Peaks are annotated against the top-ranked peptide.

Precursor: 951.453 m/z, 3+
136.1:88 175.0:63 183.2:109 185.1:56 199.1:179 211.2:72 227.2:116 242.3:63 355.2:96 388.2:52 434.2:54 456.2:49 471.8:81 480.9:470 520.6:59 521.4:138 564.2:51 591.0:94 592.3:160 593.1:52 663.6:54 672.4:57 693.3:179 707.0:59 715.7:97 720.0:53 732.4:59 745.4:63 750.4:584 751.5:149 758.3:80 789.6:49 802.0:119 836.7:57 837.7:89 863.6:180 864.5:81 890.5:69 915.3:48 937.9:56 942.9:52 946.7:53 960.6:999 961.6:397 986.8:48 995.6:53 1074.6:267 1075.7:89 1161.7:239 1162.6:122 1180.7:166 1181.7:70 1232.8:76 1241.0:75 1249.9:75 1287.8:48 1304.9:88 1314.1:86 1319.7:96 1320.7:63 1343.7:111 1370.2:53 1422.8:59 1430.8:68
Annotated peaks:
m/z 136.1: immonium Y
m/z 199.1: a2
m/z 227.2: b2
m/z 355.2: b3
m/z 434.2: y4
m/z 456.2: b4
m/z 480.9: y10^2
m/z 521.4: y5
m/z 591.0: b11^2
m/z 592.3: y6
m/z 593.1: y6+i
m/z 672.4: b12^2
m/z 693.3: y7
m/z 732.4: y8-H2O
m/z 750.4: y8
m/z 751.5: y8+i
m/z 802.0: b15-H2O^2
m/z 863.6: y9
m/z 864.5: y9+i
m/z 890.5: b8-H2O
m/z 937.9: b18-H2O^2
m/z 960.6: y10
m/z 961.6: y10+i
m/z 995.6: b9
m/z 1074.6: y11
m/z 1075.7: y11+i
m/z 1161.7: y12
m/z 1180.7: b11
m/z 1181.7: b11+i
m/z 1232.8: y13
m/z 1249.9: y25^2
m/z 1314.1: y26^2
m/z 1319.7: y14
m/z 1320.7: y14+i
m/z 1343.7: b12
m/z 1370.2: y27^2
m/z 1422.8: y15
m/z 1430.8: b13
Top hit: ILQTDLSHSGQYSCSASNPLGTASSTAR
Certainty: very high, 99%
Matched intensity: 77%
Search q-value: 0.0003
From protein: Titin (Ttn, A2ASS6)
Location: 7122-7149
Organism: Mus musculus
Precursor neutral mass: 2851.337 Da

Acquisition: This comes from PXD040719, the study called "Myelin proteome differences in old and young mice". The sample under study is from Mus musculus. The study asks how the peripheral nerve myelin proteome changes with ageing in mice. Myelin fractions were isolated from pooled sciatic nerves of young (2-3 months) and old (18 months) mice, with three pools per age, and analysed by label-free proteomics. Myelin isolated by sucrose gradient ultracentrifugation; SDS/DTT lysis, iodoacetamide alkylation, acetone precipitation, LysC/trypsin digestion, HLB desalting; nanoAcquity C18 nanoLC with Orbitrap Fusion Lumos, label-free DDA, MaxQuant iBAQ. Proteins were digested with trypsin. The measurements used Orbitrap Fusion Lumos as the mass spectrometer and HCD for fragmentation. Low-resolution MS/MS; allow 0.5 m/z on fragment masses.